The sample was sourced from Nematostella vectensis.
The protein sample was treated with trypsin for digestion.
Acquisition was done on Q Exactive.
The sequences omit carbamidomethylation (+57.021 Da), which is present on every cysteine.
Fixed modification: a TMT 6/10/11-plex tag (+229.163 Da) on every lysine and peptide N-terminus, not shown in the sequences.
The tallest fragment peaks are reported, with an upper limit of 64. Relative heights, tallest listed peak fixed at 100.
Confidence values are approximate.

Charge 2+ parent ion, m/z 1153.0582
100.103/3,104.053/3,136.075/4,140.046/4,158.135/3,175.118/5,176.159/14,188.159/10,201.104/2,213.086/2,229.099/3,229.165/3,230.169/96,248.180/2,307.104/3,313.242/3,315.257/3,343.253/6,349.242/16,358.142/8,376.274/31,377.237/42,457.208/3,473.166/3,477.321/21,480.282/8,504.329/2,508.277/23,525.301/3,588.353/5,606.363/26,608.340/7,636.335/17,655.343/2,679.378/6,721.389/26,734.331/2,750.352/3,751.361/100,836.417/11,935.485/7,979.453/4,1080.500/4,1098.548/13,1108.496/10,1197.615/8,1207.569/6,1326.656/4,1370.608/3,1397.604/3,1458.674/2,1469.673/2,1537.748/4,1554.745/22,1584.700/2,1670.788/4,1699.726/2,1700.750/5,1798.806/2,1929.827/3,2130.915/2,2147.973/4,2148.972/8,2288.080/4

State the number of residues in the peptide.
Residues: 15.

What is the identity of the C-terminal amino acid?
Lysine [K].

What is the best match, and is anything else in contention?
1. FMQDPMEVYVDDETK (0.99)

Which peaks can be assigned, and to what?
b4 = 751.361, intact tag = 230.169, b1 = 377.237, y1 = 376.274, y3 = 606.363, y4 = 721.389, b2 = 508.277, y11 = 1554.745, y2 = 477.321, b3 = 636.335, a1 = 349.242, y7 = 1098.548, y5 = 836.417, b7 = 1108.496, internal-PME = 358.142, y8 = 1197.615, a2 = 480.282, a3 = 608.340, y6 = 935.485, b8 = 1207.569, y3-H2O = 588.353, Y immonium = 136.075, a7 = 1080.500, y9 = 1326.656, b6 = 979.453, internal-PM = 229.099, internal-PMEV = 457.208, internal-DPME = 473.166, b14 = 1929.827, M immonium = 104.053, b4-NH3 = 734.331, internal-PM-CO = 201.104, internal-DP = 213.086

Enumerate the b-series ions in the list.
b1, b2, b3, b4, b6, b7, b8 and b14.